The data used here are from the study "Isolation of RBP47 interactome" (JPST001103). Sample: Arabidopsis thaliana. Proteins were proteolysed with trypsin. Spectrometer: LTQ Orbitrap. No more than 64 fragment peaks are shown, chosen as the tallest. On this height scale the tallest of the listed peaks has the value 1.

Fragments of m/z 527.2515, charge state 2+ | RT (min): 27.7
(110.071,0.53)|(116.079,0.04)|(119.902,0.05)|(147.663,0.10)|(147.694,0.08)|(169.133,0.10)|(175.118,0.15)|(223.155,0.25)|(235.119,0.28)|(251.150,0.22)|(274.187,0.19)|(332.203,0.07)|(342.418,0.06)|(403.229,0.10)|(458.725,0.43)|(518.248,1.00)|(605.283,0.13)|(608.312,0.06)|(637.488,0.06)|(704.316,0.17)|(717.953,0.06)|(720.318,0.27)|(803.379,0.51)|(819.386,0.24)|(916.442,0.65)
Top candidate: HPVDSDEVR
Match confidence: 99%
Competing matches: none found
Elemental formula: C43H68N14O17
Precursor mass error: -0.2 ppm
Backbone bonds with an ion: 8 of 8
Precursor neutral mass: 1052.488 Da
Ion assignments:
110.071,imm. H
175.118,y1
235.119,b2
274.187,y2
403.229,y3
458.725,y8(2+)
518.248,y4
605.283,y5
720.318,y6
819.386,y7
916.442,y8